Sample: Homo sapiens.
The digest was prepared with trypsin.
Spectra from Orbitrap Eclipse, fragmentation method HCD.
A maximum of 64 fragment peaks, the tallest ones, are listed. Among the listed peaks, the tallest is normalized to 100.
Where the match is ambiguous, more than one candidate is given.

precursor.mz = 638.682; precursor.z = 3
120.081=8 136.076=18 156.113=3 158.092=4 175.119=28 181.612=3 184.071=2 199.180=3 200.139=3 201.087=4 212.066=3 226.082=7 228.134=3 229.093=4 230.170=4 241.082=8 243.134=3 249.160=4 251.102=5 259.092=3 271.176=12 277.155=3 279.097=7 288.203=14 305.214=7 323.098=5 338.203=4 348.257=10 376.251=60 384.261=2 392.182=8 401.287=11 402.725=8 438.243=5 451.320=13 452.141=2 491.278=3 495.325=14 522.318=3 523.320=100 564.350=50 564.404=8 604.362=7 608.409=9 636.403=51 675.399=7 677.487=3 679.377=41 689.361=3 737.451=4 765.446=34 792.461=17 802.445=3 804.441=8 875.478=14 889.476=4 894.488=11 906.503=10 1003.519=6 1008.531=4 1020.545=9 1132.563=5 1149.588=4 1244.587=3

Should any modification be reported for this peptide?
Yes, list a TMTpro tag on the N-terminus.

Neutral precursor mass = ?
The neutral mass is 1913.024 Da, from (m/z − 1.00728) × 3.

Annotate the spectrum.
175.12,y_1+
288.20,y_2+
401.29,y_3+
564.35,y_4+
679.38,y_5+
792.46,y_6+
906.50,y_7+
1020.55,y_8+
1149.59,y_9+
376.25,b_1+
523.32,b_2+
636.40,b_3+
765.45,b_4+
894.49,b_5+
1008.53,b_6+
158.09,y_1-NH3+
271.18,y_2-NH3+
384.26,y_3-NH3+
889.48,y_7-NH3+
1003.52,y_8-NH3+
1132.56,y_9-NH3+
348.26,a_1+
495.33,a_2+
608.41,a_3+
737.45,a_4+
200.14,int(NL-CO)
228.13,int(NL)
229.09,int(NN)
241.08,int(EE-H2O)
243.13,int(LE)
249.16,int(YI-CO)
251.10,int(DY-CO)
259.09,int(EE)
277.16,int(YI)
279.10,int(DY)
392.18,int(LDY)
120.08,F immonium
136.08,Y immonium
305.21,tag ion

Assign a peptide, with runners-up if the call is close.
#1 [TMTpro]-AFLEENNLDYIIR [99%]

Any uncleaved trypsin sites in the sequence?
No.

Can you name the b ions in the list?
b1, b2, b3, b4, b5 and b6.

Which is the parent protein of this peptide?
Serine/threonine-protein phosphatase 5 (PPP5C, P53041), residues 413 to 425.

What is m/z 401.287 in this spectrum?
mz=401.287; ion=y_3+; description=the last 3 residues (IIR), charge 1+